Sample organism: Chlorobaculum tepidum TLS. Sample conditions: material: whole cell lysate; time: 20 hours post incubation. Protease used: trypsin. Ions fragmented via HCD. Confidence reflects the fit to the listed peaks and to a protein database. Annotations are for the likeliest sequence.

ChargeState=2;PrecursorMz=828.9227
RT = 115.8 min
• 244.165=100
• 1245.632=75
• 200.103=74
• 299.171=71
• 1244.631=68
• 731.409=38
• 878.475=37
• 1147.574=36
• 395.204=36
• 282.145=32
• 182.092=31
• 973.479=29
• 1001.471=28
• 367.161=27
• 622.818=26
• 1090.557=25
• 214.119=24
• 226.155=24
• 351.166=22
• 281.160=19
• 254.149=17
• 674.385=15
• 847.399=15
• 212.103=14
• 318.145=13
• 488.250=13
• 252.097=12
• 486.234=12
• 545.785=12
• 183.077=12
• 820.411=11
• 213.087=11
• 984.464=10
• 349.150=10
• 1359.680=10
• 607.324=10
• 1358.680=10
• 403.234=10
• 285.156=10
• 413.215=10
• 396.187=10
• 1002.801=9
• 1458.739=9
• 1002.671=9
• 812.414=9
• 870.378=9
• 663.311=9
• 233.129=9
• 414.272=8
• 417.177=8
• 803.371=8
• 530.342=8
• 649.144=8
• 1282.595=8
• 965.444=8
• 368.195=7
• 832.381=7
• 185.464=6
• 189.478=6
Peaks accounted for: 244.165 [y2 +PK], 414.272 [y4 +GL], 674.385 [y6 +PY], 731.409 [y7 +G], 878.475 [y8 +F], 1090.557 [y10 +PD], 545.785 [y10++], 1147.574 [y11 +G], 1244.631 [y12 +P], 622.818 [y12++], 1358.680 [y13 +N], 200.103 [b2 +QA], 299.171 [b3 +V], 413.215 [b4 +N], 226.155 [y2-H2O], 488.250 [y9-H2O++], 182.092 [b2-H2O], 183.077 [b2-NH3], 281.160 [b3-H2O], 282.145 [b3-NH3], 395.204 [b4-H2O], 396.187 [b4-NH3], 965.444 [b10-H2O], 1282.595 [b13-H2O], 820.411 [precursor-NH3++], 212.103 [int(NP)], 213.087 [int(PD)], 214.119 [int(VN)], 285.156 [int(AVN)], 318.145 [int(GPY)], 367.161 [int(PGPD)], 368.195 [int(VNPG)], 417.177 [int(GPDF)], 1245.632 [y12 isotope], 1359.680 [y13 isotope]
Proposed peptide: QAVNPGPDFGPYGLPK - confident, 99%
Molecular formula: C77H113N19O22
Backbone bonds with an ion: 10 of 15
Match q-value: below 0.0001
Species: Chlorobaculum tepidum